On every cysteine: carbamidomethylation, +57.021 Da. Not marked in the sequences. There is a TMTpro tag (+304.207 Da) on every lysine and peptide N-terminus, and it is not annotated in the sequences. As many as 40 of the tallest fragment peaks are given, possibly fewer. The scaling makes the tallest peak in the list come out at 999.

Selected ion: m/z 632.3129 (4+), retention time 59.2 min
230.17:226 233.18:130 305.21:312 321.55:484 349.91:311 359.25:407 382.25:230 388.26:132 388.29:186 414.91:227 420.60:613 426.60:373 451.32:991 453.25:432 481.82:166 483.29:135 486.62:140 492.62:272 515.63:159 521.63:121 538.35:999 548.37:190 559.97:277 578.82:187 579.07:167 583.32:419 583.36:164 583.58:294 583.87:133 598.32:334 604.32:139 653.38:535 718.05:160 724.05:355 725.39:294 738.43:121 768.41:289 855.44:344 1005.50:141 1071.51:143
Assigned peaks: 305.21 (cleaved tag); 451.32 (y(1)); 481.82 (b(3)-H3PO4++); 538.35 (y(2)); 653.38 (y(3)); 768.41 (y(4)); 855.44 (y(5)); 1071.51 (y(7))
Ranked matches:
  RKS[Phospho]LS[Phospho]DSESDDSK [70%]
  RKS[Phospho]LSDS[Phospho]ESDDSK [25%]
The peaks do not settle the modification site.
Protein: Chromobox protein homolog 3 (Cbx3, P23198)
Protein's organism: Mus musculus

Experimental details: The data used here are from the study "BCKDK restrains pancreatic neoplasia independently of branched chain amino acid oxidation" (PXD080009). The sample originates from Mus musculus. The digest was prepared with trypsin. The fragmentation method was HCD, and the measurements were made on Orbitrap Fusion Lumos.